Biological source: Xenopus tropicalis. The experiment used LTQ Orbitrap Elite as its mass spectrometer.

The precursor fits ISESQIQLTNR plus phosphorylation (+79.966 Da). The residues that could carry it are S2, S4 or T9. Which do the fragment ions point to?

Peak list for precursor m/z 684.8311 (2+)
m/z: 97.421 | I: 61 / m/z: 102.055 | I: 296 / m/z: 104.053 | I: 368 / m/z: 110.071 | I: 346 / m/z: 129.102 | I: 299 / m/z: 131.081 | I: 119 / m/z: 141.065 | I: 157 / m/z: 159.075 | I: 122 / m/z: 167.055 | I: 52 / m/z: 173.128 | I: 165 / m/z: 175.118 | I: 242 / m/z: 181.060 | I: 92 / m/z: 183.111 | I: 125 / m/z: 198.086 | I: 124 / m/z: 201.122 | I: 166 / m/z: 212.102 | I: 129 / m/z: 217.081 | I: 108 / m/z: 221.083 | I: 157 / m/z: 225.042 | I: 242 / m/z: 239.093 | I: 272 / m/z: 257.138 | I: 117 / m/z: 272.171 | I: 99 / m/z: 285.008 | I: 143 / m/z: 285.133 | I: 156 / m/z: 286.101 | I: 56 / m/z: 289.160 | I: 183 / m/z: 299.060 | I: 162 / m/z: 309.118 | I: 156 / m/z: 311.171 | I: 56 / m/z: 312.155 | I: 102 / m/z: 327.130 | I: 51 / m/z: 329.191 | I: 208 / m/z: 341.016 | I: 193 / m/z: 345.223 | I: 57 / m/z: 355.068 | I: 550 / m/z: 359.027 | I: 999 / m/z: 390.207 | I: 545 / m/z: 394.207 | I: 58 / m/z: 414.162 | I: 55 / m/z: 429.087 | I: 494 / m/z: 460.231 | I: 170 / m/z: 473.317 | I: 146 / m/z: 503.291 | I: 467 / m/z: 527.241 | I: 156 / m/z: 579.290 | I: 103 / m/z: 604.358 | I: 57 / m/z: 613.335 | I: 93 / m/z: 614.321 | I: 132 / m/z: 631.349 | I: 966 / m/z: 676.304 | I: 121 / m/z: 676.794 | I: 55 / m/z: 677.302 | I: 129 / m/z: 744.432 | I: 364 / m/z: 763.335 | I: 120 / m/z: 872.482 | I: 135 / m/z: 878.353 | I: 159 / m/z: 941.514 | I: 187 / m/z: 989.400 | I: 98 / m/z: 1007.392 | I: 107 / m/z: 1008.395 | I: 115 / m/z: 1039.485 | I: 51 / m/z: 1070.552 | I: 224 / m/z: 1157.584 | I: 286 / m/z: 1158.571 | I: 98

b2 at 201.122 and y8 at 1039.485 will fit S4 but will not fit S2. A modification at S4 accounts for y3 at 390.207, y4 at 503.291 and y5 at 631.349, whereas one at T9 does not. The modification is placed on S4, which gives ISES[+79.9663]QIQLTNR.

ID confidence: near certain, 99%
Fragment assignments:
102.055: imm(E)
173.128: a2
175.118: y1
183.111: b2-H2O
201.122: b2
289.160: y2
312.155: b3-H2O
390.207: y3
503.291: y4
527.241: b5-H3PO4
579.290: y10-H3PO4^2
613.335: y5-H2O
614.321: y5-NH3
631.349: y5
744.432: y6
872.482: y7
941.514: y8-H3PO4
1039.485: y8
1070.552: y9-H3PO4
1157.584: y10-H3PO4
1158.571: y10-H3PO4 iso1